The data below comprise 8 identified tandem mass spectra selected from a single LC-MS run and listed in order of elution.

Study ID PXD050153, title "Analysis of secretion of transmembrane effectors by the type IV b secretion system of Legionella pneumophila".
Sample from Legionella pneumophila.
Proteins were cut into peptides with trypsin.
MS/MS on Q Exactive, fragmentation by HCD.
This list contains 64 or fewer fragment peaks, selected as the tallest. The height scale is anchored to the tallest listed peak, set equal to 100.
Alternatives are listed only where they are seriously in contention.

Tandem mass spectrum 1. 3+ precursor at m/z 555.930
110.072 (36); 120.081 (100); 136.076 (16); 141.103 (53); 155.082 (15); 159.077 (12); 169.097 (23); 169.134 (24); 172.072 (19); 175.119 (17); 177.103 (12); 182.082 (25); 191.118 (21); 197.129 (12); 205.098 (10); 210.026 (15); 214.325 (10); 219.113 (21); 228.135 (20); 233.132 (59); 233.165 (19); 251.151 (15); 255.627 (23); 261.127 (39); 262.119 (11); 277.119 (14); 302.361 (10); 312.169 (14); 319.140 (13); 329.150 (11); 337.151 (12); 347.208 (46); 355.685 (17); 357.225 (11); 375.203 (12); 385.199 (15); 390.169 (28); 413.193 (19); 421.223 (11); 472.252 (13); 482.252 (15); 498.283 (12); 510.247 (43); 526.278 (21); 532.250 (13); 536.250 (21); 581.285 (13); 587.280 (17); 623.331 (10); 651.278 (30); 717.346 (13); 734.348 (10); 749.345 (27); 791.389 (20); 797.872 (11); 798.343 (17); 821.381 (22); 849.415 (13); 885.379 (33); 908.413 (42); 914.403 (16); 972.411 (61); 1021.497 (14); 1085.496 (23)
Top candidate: APGFAHLSSFDDM[Oxidation]VR (0.99)
PTMs: oxidation on M13; Share of listed intensity explained: 51%; Cleavages seen: 10 of 14
Annotation: 110.072 -> imm(H) | 120.081 -> imm(F) | 141.103 -> a2 | 169.097 -> b2 | 175.119 -> y1 | 357.225 -> y3-CH4SO | 413.193 -> int(GFAH) | 421.223 -> y3 | 472.252 -> y4-CH4SO | 510.247 -> int(PGFAH) | 532.250 -> y14³⁺ | 536.250 -> y4 | 581.285 -> b6 | 587.280 -> y5-CH4SO | 623.331 -> int(PGFAHL) | 651.278 -> y5 | 717.346 -> y13-CH4SO²⁺ | 734.348 -> y6-CH4SO | 749.345 -> y13²⁺ | 797.872 -> y14²⁺ | 798.343 -> y6 | 821.381 -> y7-CH4SO | 885.379 -> y7 | 908.413 -> y8-CH4SO | 972.411 -> y8 | 1021.497 -> y9-CH4SO | 1085.496 -> y9

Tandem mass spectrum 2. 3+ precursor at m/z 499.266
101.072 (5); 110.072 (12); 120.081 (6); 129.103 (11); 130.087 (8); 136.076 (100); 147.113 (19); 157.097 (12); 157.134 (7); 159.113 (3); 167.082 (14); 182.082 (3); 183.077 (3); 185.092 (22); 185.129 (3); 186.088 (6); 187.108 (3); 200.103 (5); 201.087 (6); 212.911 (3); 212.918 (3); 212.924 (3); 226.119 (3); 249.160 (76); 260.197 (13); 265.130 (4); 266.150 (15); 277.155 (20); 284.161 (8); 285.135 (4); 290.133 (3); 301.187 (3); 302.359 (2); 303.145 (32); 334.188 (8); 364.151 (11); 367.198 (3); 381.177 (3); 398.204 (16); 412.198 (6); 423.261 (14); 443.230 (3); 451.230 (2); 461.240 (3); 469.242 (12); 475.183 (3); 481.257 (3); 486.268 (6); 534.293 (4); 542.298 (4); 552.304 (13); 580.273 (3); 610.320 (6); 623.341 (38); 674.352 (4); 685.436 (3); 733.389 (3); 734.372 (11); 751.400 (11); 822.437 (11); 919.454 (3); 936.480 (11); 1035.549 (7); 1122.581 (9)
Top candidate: YLPSVNAQAEYLK (0.99)
PTMs: none; Share of listed intensity explained: 81%; Cleavages seen: 11 of 12
Annotation: 101.072 -> imm(Q) | 129.103 -> y1-H2O | 130.087 -> y1-NH3 | 136.076 -> imm(Y) | 147.113 -> y1 | 157.097 -> int(PS-CO) | 159.113 -> int(SV-CO) | 167.082 -> int(PS-H2O) | 183.077 -> int(AE-H2O) | 185.092 -> int(PS) | 186.088 -> int(NA) | 187.108 -> int(SV) | 200.103 -> int(AQ) | 201.087 -> int(AE) | 249.160 -> a2 | 260.197 -> y2 | 266.150 -> int(PSV-H2O) | 277.155 -> b2 | 284.161 -> int(PSV) | 364.151 -> int(AEY) | 367.198 -> y6-H2O²⁺ | 398.204 -> int(PSVN) | 423.261 -> y3 | 443.230 -> b4-H2O | 461.240 -> b4 | 469.242 -> int(PSVNA) | 534.293 -> y4-H2O | 542.298 -> b5-H2O | 552.304 -> y4 | 610.320 -> y11²⁺ | 623.341 -> y5 | 674.352 -> b6 | 733.389 -> y6-H2O | 734.372 -> y6-NH3 | 751.400 -> y6 | 822.437 -> y7 | 919.454 -> y8-NH3 | 936.480 -> y8 | 1035.549 -> y9 | 1122.581 -> y10

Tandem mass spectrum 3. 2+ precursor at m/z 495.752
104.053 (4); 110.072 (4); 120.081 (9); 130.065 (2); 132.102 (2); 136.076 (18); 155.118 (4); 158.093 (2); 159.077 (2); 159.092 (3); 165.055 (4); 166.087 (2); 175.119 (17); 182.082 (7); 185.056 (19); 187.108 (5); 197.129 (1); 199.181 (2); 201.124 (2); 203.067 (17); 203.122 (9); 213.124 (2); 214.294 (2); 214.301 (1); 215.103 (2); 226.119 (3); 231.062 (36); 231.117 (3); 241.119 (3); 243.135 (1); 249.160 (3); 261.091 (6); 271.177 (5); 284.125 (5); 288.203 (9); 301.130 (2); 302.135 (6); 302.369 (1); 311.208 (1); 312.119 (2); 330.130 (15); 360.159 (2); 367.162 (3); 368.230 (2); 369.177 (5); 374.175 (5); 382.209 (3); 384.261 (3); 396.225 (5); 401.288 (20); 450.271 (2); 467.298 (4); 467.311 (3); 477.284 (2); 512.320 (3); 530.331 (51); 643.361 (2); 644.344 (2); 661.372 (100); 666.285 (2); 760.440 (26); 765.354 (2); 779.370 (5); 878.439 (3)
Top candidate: DDVMEILR (0.99)
PTMs: none; Share of listed intensity explained: 70%; Cleavages seen: 6 of 7
Annotation: 104.053 -> imm(M) | 158.093 -> y1-NH3 | 175.119 -> y1 | 187.108 -> int(DV-CO) | 203.067 -> a2 | 203.122 -> int(VM-CO) | 215.103 -> int(DV) | 231.062 -> b2 | 231.117 -> int(VM) | 243.135 -> int(EI) | 261.091 -> int(ME) | 271.177 -> y2-NH3 | 288.203 -> y2 | 302.135 -> a3 | 312.119 -> b3-H2O | 330.130 -> b3 | 360.159 -> int(VME) | 374.175 -> int(MEI) | 384.261 -> y3-NH3 | 401.288 -> y3 | 512.320 -> y4-H2O | 530.331 -> y4 | 643.361 -> y5-H2O | 644.344 -> y5-NH3 | 661.372 -> y5 | 760.440 -> y6

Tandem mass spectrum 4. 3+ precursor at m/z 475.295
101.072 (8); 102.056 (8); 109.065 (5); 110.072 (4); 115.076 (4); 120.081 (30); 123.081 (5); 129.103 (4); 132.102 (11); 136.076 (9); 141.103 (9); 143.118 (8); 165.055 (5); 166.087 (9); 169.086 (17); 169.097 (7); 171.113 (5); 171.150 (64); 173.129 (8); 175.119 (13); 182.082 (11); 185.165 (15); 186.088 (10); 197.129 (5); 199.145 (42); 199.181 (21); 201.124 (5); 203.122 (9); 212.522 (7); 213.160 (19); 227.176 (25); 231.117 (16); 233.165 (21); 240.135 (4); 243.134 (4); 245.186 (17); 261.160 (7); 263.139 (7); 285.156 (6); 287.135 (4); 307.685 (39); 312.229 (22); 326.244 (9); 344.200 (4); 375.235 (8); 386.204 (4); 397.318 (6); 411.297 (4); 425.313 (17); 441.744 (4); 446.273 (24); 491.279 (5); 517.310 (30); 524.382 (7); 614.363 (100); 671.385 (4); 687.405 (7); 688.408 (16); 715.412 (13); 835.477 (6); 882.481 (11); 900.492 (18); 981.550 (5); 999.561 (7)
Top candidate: VVLLVGQTPAASLR (0.99)
PTMs: none; Share of listed intensity explained: 69%; Cleavages seen: 10 of 13
Annotation: 101.072 -> imm(Q) | 141.103 -> int(PA-CO) | 169.097 -> int(PA) | 171.150 -> a2 | 173.129 -> int(SL-CO) | 175.119 -> y1 | 185.165 -> int(VL-CO) | 186.088 -> int(GQ) | 199.145 -> b2 | 199.181 -> int(LL-CO) | 201.124 -> int(SL) | 213.160 -> int(VL) | 227.176 -> int(LL) | 240.135 -> int(PAA) | 285.156 -> int(VGQ) | 287.135 -> int(GQT) | 307.685 -> y6²⁺ | 312.229 -> b3 | 326.244 -> int(VLL) | 375.235 -> y3 | 386.204 -> int(VGQT) | 397.318 -> a4 | 425.313 -> b4 | 441.744 -> y9-H2O²⁺ | 446.273 -> y4 | 491.279 -> y10-H2O²⁺ | 517.310 -> y5 | 524.382 -> b5 | 614.363 -> y6 | 715.412 -> y7 | 882.481 -> y9-H2O | 900.492 -> y9 | 981.550 -> y10-H2O | 999.561 -> y10

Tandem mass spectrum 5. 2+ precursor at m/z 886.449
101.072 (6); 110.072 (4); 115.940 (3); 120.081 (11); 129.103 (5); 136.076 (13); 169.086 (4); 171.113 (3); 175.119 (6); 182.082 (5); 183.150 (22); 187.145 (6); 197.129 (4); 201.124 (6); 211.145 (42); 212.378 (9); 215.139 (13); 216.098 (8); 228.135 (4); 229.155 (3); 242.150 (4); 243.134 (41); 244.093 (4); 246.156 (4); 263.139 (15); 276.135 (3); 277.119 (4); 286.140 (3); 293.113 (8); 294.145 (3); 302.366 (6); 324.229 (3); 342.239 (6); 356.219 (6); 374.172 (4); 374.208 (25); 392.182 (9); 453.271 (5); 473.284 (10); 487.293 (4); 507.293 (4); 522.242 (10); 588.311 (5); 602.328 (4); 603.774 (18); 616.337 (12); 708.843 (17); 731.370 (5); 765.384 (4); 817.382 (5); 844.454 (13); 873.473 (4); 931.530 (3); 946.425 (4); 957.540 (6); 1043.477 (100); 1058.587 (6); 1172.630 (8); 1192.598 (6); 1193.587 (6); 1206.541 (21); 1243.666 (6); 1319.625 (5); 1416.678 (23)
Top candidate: LEIPLYPENDDNLAR (0.99)
PTMs: none; Share of listed intensity explained: 66%; Cleavages seen: 11 of 14
Annotation: 136.076 -> imm(Y) | 175.119 -> y1 | 183.150 -> int(IP-CO) | 211.145 -> int(IP) | 215.139 -> a2 | 216.098 -> int(EN-CO) | 228.135 -> int(NL) | 243.134 -> b2 | 244.093 -> int(EN) | 246.156 -> y2 | 324.229 -> int(IPL) | 356.219 -> b3 | 374.208 -> int(PLY) | 453.271 -> b4 | 473.284 -> y4 | 487.293 -> int(IPLY) | 522.242 -> y9²⁺ | 588.311 -> y5 | 603.774 -> y10²⁺ | 708.843 -> y12²⁺ | 765.384 -> y13²⁺ | 817.382 -> y7 | 946.425 -> y8 | 1043.477 -> y9 | 1206.541 -> y10 | 1319.625 -> y11 | 1416.678 -> y12

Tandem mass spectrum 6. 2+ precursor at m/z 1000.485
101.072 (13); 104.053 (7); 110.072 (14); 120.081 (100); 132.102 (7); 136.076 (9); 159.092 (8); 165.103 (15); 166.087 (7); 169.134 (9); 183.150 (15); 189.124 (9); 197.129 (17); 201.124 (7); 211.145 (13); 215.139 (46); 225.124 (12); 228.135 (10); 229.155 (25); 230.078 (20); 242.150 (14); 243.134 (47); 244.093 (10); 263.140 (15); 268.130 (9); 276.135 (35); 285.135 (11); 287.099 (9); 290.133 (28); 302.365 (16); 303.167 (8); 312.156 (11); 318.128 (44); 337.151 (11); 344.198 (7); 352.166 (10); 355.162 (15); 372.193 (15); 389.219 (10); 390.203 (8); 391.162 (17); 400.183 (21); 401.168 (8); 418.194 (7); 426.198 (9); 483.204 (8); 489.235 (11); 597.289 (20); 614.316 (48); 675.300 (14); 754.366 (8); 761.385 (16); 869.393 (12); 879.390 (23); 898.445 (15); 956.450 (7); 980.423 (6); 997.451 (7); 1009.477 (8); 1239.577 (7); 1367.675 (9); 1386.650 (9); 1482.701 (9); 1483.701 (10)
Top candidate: ELFQDNNLQHFPVDNGL (0.99)
PTMs: none; Share of listed intensity explained: 66%; Cleavages seen: 12 of 16
Annotation: 101.072 -> imm(Q) | 110.072 -> imm(H) | 120.081 -> imm(F) | 132.102 -> y1 | 169.134 -> int(PV-CO) | 189.124 -> y2 | 197.129 -> int(PV) | 215.139 -> a2 | 225.124 -> b2-H2O | 228.135 -> int(NL) | 230.078 -> int(DN) | 242.150 -> int(LQ) | 243.134 -> b2 | 244.093 -> int(QD) | 276.135 -> int(FQ) | 285.135 -> int(HF) | 287.099 -> int(DNG) | 303.167 -> y3 | 312.156 -> int(PVD) | 344.198 -> int(FPV) | 372.193 -> b3-H2O | 389.219 -> int(LFQ) | 390.203 -> b3 | 391.162 -> int(FQD) | 400.183 -> y4-H2O | 401.168 -> y4-NH3 | 418.194 -> y4 | 426.198 -> int(PVDN) | 597.289 -> y6-NH3 | 614.316 -> y6 | 761.385 -> y7 | 898.445 -> y8 | 956.450 -> b8-H2O | 1009.477 -> y9-NH3 | 1239.577 -> b10 | 1367.675 -> y12 | 1386.650 -> b11 | 1482.701 -> y13 | 1483.701 -> b12

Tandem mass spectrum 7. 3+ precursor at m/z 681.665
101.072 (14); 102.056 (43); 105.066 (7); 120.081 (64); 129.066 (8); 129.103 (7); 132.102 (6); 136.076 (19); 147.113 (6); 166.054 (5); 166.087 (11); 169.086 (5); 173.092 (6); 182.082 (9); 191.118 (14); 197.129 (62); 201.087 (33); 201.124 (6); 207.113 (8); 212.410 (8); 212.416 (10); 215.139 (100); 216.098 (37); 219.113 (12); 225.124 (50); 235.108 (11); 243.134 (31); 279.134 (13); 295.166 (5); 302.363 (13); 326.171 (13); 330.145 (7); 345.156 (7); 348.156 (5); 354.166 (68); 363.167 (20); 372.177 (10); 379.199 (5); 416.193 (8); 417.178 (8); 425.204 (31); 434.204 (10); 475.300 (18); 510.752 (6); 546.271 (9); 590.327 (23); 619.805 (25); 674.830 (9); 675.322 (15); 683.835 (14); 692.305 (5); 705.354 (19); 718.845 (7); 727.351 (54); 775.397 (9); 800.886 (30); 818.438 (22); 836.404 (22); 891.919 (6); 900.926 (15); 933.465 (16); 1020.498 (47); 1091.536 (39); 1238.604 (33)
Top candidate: ELEAFSQFASDLDDATRK (0.99)
PTMs: none; Share of listed intensity explained: 81%; Cleavages seen: 14 of 17
Annotation: 101.072 -> imm(Q) | 102.056 -> a1 | 120.081 -> imm(F) | 129.103 -> y1-H2O | 147.113 -> y1 | 173.092 -> int(AT) | 191.118 -> int(AF-CO) | 201.087 -> int(EA) | 207.113 -> int(FS-CO) | 215.139 -> a2 | 216.098 -> int(SQ) | 219.113 -> int(AF) | 225.124 -> b2-H2O | 235.108 -> int(FS) | 243.134 -> b2 | 330.145 -> int(EAF-H2O) | 345.156 -> int(FSQ-H2O) | 348.156 -> int(EAF) | 354.166 -> b3-H2O | 363.167 -> int(FSQ) | 372.177 -> b3 | 425.204 -> b4-H2O | 434.204 -> int(AFSQ) | 475.300 -> y4 | 510.752 -> y9²⁺ | 546.271 -> y10²⁺ | 590.327 -> y5 | 619.805 -> y11²⁺ | 674.830 -> y12-H2O²⁺ | 675.322 -> y12-NH3²⁺ | 683.835 -> y12²⁺ | 705.354 -> y6 | 718.845 -> y13-NH3²⁺ | 727.351 -> y13²⁺ | 800.886 -> y14²⁺ | 818.438 -> y7 | 836.404 -> y15²⁺ | 891.919 -> y16-H2O²⁺ | 900.926 -> y16²⁺ | 933.465 -> y8 | 1020.498 -> y9 | 1091.536 -> y10 | 1238.604 -> y11

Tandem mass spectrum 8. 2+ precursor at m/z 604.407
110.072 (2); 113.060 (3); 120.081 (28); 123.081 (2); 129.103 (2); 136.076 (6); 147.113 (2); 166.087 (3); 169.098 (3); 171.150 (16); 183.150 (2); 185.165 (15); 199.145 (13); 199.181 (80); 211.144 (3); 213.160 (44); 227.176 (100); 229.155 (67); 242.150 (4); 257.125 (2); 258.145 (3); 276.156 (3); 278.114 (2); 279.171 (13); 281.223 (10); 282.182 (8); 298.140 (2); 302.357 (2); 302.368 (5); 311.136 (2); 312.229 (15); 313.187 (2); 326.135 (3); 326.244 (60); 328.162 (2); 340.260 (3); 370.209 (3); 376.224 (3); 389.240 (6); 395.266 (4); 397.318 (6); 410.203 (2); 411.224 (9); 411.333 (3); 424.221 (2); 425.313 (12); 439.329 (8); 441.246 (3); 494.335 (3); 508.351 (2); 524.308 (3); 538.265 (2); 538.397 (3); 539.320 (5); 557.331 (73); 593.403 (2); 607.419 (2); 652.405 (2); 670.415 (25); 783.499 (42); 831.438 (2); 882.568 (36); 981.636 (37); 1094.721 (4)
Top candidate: ILVVLLPALEK (0.99)
PTMs: none; Share of listed intensity explained: 77%; Cleavages seen: 9 of 10
Annotation: 129.103 -> y1-H2O | 147.113 -> y1 | 169.098 -> int(PA) | 171.150 -> int(VV-CO) | 183.150 -> int(LP-CO) | 185.165 -> int(LV-CO) | 199.145 -> int(VV) | 199.181 -> a2 | 211.144 -> int(LP) | 213.160 -> int(LV) | 227.176 -> b2 | 258.145 -> y2-H2O | 276.156 -> y2 | 279.171 -> y5²⁺ | 282.182 -> int(LPA) | 312.229 -> int(LVV) | 326.244 -> b3 | 389.240 -> y3 | 395.266 -> int(LLPA) | 397.318 -> a4 | 411.224 -> int(PALE) | 425.313 -> b4 | 538.397 -> b5 | 539.320 -> y5-H2O | 557.331 -> y5 | 652.405 -> y6-H2O | 670.415 -> y6 | 783.499 -> y7 | 882.568 -> y8 | 981.636 -> y9 | 1094.721 -> y10